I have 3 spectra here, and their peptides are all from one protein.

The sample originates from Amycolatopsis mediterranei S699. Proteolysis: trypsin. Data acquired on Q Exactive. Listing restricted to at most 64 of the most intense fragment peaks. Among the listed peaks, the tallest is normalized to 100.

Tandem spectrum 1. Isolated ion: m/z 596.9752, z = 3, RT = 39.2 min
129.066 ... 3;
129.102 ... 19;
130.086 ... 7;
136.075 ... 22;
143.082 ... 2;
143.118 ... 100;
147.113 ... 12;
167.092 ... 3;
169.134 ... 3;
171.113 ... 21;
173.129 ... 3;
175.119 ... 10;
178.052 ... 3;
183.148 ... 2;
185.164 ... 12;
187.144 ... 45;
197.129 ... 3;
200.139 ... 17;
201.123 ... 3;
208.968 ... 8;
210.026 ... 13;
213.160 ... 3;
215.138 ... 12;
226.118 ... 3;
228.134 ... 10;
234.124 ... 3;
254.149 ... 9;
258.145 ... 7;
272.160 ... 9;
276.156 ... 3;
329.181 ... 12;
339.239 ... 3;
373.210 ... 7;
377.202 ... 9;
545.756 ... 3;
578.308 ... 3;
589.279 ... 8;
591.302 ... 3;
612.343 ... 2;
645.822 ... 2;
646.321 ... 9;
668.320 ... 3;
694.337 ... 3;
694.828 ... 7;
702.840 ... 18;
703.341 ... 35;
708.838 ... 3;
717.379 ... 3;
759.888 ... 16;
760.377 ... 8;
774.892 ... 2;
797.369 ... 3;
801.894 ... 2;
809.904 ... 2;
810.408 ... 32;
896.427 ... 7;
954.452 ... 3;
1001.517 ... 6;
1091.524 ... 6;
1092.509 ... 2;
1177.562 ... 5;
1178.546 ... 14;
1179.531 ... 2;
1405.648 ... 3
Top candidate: GITINISH[Carbamidomethyl]VEYQTEK, fairly confident, 90%
What each peak is:
147.113	y1
276.156	y2
377.202	y3
668.320	y5
797.369	y6
896.427	y7
545.756	y8 2+
1177.562	y9
589.279	y9 2+
645.822	y10 2+
702.840	y11 2+
809.904	y13 2+
171.113	b2
272.160	b3
129.102	y1-H2O
130.086	y1-NH3
258.145	y2-H2O
694.337	y11-NH3 2+
254.149	b3-H2O
143.118	a2
591.302	p-NH3 3+
173.129	internal IS-CO
187.144	internal IT-CO
197.129	internal IT-H2O
200.139	internal IN-CO
201.123	internal IS
215.138	internal IT
228.134	internal IN
329.181	internal TIN
136.075	imm Y

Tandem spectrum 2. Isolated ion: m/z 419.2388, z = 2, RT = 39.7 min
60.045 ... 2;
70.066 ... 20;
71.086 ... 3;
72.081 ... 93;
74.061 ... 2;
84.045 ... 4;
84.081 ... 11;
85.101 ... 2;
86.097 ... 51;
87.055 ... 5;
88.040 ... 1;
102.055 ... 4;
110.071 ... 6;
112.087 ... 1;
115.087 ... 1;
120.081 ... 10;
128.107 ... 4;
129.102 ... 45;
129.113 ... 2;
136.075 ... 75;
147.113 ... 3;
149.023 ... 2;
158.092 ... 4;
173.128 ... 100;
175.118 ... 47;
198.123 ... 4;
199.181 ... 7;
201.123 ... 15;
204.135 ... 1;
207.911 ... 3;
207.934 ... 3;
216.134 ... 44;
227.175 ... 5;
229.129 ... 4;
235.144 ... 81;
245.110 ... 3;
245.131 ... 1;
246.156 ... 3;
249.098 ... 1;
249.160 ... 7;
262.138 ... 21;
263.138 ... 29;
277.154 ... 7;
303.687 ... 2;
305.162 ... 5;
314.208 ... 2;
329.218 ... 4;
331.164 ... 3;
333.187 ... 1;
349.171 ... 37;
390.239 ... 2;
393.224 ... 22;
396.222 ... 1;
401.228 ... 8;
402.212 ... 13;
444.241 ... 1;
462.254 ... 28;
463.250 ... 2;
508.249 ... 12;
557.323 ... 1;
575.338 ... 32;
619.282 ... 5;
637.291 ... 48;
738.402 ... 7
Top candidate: VYILSKD, confident, 99%
What each peak is:
262.138	y2
349.171	y3
462.254	y4
575.338	y5
738.402	y6
263.138	b2
245.110	y2-NH3
444.241	y4-H2O
557.323	y5-H2O
235.144	a2
173.128	internal LS-CO
198.123	internal SK-H2O
199.181	internal IL-CO
201.123	internal LS
216.134	internal SK
227.175	internal IL
249.160	internal YI-CO
277.154	internal YI
314.208	internal ILS
329.218	internal LSK
390.239	internal YIL
60.045	imm S
72.081	imm V
84.081	imm K-NH3
86.097	imm L/I
88.040	imm D
136.075	imm Y

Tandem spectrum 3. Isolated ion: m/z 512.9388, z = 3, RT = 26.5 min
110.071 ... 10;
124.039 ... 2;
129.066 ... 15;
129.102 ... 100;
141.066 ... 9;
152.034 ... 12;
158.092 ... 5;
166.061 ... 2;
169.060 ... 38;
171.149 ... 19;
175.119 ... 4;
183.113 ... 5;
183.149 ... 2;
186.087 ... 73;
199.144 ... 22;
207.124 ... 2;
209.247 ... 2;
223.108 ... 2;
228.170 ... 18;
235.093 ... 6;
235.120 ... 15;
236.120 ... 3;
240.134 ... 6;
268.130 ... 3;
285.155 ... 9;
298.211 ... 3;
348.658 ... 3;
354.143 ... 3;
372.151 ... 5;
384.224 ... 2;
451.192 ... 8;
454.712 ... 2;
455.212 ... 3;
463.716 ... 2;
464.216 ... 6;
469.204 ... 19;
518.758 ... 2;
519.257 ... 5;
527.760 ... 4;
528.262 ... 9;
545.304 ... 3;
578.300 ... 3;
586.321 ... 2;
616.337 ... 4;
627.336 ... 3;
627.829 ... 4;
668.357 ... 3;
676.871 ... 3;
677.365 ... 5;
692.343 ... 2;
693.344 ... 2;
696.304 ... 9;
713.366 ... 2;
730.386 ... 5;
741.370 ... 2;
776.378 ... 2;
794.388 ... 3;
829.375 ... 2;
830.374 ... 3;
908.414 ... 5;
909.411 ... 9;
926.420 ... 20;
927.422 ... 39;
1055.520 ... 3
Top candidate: GQVVVKPGTTTPHTD, confident, 99%
What each peak is:
235.093	y2
372.151	y3
469.204	y4
829.375	y8
926.420	y9
463.716	y9 2+
527.760	y10 2+
186.087	b2
285.155	b3
384.224	b4
354.143	y3-H2O
451.192	y4-H2O
908.414	y9-H2O
454.712	y9-H2O 2+
518.758	y10-H2O 2+
169.060	b2-NH3
268.130	b3-NH3
158.092	a2
298.211	internal VVV
110.071	imm H

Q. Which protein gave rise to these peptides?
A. Elongation factor Tu (tuf, A0A9R0NR97).

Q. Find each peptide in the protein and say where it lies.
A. GITINISHVEYQTEK (62-76), GQVVVKPGTTTPHTD (293-307), VYILSKD (312-318).

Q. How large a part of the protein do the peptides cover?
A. 9%, that is 37 of 397 residues.